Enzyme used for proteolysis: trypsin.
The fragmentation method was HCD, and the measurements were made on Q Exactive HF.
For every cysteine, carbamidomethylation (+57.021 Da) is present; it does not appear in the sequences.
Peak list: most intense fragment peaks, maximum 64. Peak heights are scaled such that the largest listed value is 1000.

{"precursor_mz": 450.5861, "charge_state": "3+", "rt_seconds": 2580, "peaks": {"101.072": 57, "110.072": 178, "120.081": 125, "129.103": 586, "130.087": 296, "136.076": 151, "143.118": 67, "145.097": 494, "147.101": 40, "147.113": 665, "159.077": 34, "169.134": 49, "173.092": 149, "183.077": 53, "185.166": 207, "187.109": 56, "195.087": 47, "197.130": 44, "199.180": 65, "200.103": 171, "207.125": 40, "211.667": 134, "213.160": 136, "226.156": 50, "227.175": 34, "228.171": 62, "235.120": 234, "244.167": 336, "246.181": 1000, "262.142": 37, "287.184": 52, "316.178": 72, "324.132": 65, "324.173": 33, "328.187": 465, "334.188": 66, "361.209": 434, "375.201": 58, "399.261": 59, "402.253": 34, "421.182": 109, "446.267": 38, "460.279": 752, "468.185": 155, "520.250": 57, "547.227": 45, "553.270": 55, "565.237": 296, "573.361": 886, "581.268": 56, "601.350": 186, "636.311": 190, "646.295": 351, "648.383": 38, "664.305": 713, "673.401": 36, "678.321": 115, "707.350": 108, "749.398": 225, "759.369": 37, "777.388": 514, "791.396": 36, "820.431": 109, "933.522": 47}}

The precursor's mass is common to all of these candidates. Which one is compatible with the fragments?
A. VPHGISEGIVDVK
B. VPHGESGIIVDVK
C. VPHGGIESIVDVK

B, which is VPHGESGIIVDVK. Number of matched b and y ions: 9 for A, 11 for B and 9 for C.

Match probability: 0.99
Marked peaks:
mz,ion
110.072,H immonium
129.103,y1-H2O
130.087,y1-NH3
147.113,y1
169.134,a2
185.166,internal IV-CO
195.087,internal HG
197.130,b2
199.180,internal II-CO
207.125,internal PH-CO
213.160,internal IV
227.175,internal II
228.171,y2-H2O
235.120,internal PH
246.181,y2
287.184,y5++
316.178,b3-H2O
324.132,internal HGE
328.187,internal IVD
334.188,b3
361.209,y3
421.182,internal PHGE
460.279,y4
520.250,b5
565.237,internal PHGESG
573.361,y5
636.311,a7
646.295,b7-H2O
664.305,b7
749.398,a8
777.388,b8